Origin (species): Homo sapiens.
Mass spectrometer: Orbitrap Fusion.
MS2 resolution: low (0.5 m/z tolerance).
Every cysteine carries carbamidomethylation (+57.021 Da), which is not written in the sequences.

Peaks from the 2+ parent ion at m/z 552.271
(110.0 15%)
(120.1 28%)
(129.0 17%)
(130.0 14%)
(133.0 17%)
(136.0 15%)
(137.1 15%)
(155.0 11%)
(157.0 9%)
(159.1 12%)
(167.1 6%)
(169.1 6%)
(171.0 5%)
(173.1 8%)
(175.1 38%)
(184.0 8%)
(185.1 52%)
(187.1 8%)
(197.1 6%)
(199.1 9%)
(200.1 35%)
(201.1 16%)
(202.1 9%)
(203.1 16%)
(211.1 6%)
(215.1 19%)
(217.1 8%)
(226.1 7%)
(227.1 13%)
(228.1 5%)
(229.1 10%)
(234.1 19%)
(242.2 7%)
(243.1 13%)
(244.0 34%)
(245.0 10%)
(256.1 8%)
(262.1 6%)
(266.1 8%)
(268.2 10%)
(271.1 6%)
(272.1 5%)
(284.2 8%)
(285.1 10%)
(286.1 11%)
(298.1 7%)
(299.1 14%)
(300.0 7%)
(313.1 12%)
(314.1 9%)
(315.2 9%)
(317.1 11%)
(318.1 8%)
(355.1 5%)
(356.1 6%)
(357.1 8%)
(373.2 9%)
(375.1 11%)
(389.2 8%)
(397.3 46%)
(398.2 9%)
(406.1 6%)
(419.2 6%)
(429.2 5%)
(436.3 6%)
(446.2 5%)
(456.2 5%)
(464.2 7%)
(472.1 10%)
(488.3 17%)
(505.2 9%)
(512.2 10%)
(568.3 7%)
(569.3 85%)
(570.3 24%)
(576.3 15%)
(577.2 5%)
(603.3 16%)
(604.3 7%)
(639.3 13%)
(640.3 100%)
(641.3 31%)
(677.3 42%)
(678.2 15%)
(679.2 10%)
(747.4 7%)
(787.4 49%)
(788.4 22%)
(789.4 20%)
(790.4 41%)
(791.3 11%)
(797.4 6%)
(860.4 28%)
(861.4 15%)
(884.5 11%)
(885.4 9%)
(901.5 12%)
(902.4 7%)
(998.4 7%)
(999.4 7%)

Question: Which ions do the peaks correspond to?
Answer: {"120.1": "immonium F", "167.1": "y1-H2O", "175.1": "a2", "185.1": "y1", "203.1": "b2", "266.1": "y2-H2O", "284.2": "y2", "285.1": "y5 2+", "299.1": "b3-H2O", "317.1": "b3", "397.3": "y3", "398.2": "y3 isotope", "436.3": "a4", "446.2": "b4-H2O", "464.2": "b4", "512.2": "y4", "569.3": "y5", "570.3": "y5 isotope", "640.3": "y6", "641.3": "y6 isotope", "787.4": "y7", "788.4": "y7 isotope", "901.5": "y8"}

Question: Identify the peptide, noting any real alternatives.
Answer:
  DSNFAGDLVR(+10) (0.99)

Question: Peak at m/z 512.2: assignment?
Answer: The signal at m/z 512.2 corresponds to y4, namely the last 4 residues (DLVR), charge 1+.